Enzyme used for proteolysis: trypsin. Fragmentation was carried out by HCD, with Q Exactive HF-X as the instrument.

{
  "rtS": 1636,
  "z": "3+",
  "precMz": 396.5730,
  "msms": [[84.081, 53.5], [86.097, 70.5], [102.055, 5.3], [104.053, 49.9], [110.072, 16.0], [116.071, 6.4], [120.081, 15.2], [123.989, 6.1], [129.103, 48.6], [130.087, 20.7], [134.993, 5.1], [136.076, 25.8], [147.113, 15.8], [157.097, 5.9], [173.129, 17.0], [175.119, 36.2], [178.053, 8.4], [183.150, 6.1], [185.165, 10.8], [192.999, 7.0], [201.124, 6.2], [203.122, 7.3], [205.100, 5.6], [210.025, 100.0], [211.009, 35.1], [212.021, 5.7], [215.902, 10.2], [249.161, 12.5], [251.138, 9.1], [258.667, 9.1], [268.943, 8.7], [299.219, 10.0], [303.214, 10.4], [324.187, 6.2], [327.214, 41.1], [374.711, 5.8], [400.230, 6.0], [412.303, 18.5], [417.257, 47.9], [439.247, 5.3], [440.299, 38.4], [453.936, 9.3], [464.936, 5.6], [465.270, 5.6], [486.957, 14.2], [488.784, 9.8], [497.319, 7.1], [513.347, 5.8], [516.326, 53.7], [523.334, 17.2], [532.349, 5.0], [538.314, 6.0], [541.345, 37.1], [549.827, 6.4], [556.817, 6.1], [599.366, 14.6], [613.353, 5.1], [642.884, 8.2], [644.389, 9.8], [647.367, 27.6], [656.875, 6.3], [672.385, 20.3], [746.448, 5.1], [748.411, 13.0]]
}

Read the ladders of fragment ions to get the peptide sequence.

The 3+ precursor at m/z 396.5730 corresponds to a neutral mass of 1186.697 Da.

y ions, from the C-terminus, starting at water plus a proton (19.018):
y1 175.119: +156.101 = R
y2 303.214: +128.095 = K
y3 417.257: +114.043 = N
y4 516.326: +99.069 = V
y5 647.367: +131.041 = M
y6 748.411: +101.044 = T
Mass difference, last y ion to MH+: 439.29 = an open gap

Reading from the N-terminal end, the b series starts at a proton (1.007):
b? 327.214: +326.207 = an open gap
b? 440.299: +113.085 = L/I
b? 541.345: +101.046 = T
b? 672.385: +131.040 = M

Partial sequence: <326.207>LTMVNKR. L is written for L/I.

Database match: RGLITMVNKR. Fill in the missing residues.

- RGL: calculated 326.207, observed 326.207
The peptide's calculated mass is 1186.697 Da.

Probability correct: 99%
Fragment assignments:
y1	175.119
y2	303.214
y3	417.257
y4	516.326
y4^2	258.667
y5	647.367
y5^2	324.187
y6	748.411
y6^2	374.711
b3	327.214
b4	440.299
b5	541.345
b6	672.385
y3-NH3	400.230
b5-H2O	523.334
a3	299.219
a4	412.303
a6	644.389
imm(K-NH3)	84.081
imm(L/I)	86.097
imm(M)	104.053